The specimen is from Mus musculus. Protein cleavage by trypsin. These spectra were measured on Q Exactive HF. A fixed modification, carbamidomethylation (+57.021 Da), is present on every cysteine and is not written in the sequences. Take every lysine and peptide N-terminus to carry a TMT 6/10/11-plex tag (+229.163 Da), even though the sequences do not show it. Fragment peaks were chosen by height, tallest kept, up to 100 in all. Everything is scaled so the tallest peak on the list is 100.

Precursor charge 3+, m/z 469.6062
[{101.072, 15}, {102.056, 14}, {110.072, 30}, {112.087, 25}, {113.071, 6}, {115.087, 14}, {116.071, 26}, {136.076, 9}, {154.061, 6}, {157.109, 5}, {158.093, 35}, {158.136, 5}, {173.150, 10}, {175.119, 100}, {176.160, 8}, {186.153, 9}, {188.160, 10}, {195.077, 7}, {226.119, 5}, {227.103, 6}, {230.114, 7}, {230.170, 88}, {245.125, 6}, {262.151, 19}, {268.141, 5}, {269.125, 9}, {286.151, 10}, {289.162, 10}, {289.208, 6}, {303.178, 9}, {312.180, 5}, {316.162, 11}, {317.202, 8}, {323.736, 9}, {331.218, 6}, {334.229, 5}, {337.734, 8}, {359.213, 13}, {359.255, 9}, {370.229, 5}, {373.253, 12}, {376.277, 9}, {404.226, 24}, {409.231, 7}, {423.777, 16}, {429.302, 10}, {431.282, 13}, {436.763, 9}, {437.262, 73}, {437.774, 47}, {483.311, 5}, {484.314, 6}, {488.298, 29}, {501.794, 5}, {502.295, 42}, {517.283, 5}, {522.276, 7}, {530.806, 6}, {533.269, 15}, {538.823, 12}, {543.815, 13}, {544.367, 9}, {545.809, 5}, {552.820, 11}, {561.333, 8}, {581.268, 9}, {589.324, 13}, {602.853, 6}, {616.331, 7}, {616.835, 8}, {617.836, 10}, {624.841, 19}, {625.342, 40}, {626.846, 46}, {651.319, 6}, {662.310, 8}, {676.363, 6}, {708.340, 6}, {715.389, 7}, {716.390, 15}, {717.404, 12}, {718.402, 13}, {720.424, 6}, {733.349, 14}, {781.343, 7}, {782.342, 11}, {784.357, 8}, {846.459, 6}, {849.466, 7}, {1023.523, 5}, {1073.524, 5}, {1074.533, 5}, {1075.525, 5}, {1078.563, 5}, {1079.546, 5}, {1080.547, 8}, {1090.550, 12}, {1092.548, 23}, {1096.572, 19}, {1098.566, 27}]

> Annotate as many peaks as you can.
175.119 = y1 +R, 303.178 = y2 +Q, 404.226 = y3 +T, 533.269 = y4 +E, 662.310 = y5 +E, 733.349 = y6 +A, 545.809 = y7^2 +K, 317.202 = b1 +S, 337.734 = b2^2 +K, 373.253 = b3^2 +A, 437.774 = b4^2 +E, 502.295 = b5^2 +E, 552.820 = b6^2 +T, 157.109 = y1-18, 158.093 = y1-17, 286.151 = y2-17, 543.815 = b6-18^2, 289.208 = a1, 101.072 = immonium Q, 102.056 = immonium E, 112.087 = immonium R-17, 230.170 = cleaved tag

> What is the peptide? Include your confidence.
* SKAEETQR [very high]

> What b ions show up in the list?
b1, b2, b3, b4, b5 and b6.

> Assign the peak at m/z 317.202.
The peak at m/z 317.202 is assigned to b1, which represents the first residue (S), charge 1+.

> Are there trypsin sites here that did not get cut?
The sequence shows 1: after K2.